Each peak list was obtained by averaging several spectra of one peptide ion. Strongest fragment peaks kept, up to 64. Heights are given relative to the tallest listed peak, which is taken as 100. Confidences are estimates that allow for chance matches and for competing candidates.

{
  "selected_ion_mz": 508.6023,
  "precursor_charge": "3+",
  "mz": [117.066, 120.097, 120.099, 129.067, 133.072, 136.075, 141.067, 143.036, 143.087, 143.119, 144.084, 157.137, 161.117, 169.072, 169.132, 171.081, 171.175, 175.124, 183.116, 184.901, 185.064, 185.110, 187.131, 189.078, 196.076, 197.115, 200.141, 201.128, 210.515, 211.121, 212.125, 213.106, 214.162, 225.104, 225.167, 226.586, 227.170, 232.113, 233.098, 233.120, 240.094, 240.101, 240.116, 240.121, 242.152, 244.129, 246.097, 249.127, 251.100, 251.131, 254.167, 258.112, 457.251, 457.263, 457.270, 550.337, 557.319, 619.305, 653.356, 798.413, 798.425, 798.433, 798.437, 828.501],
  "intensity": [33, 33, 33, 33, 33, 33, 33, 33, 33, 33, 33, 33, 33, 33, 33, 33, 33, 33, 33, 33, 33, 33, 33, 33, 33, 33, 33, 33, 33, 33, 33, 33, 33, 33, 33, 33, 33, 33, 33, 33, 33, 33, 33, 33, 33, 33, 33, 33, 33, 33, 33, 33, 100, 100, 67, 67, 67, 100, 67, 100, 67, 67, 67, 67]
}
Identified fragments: y1 at 175.124, y4 at 457.251, y8 at 798.425
Best hit: SQPAATVAAAAQPQGR (0.60); or another sequence or form (0.40)

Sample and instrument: organism=Zea mays. These are CID spectra.